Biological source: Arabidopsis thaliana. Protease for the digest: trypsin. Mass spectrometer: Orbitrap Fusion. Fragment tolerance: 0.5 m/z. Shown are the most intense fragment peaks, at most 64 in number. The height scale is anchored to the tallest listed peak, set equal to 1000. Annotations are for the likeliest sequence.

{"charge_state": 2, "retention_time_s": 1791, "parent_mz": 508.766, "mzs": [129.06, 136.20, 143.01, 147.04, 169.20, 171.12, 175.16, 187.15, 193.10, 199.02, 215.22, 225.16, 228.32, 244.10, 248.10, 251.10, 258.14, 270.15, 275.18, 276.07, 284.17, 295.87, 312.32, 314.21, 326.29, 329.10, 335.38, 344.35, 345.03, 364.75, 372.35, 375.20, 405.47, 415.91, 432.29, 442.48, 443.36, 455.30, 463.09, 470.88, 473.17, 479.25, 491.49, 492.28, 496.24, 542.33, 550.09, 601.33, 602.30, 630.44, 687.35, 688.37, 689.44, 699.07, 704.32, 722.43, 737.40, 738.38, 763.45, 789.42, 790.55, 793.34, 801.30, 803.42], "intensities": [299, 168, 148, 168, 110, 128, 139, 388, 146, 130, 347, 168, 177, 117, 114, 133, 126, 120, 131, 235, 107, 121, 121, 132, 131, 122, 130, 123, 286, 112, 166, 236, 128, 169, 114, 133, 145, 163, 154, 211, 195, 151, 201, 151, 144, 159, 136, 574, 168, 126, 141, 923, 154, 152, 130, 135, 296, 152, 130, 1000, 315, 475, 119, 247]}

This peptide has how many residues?
10 residues.

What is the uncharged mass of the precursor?
The value is 1015.517 Da, the product of (m/z − 1.00728) and 2.

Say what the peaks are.
147.04: y1 +K
276.07: y2 +E
375.20: y3 +V
601.33: y5 +PE
688.37: y6 +S
789.42: y7 +T
329.10: b4
129.06: y1-H2O
258.14: y2-H2O
602.30: y5+i
689.44: y6+i
790.55: y7+i

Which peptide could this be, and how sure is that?
GGLTSPEVEK
Confidence in the match: confident

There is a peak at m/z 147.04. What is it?
Identity of m/z 147.04: y1 - the last residue (K), charge 1+.

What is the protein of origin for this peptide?
phosphoglucomutase (alpha-D-glucose-1,6-bisphosphate-dependent) (AT9943_LOCUS5174, A0A7G2E3S3), residues 366 to 375; the same sequence is also encoded elsewhere (other genes: 3).

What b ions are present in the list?
b4.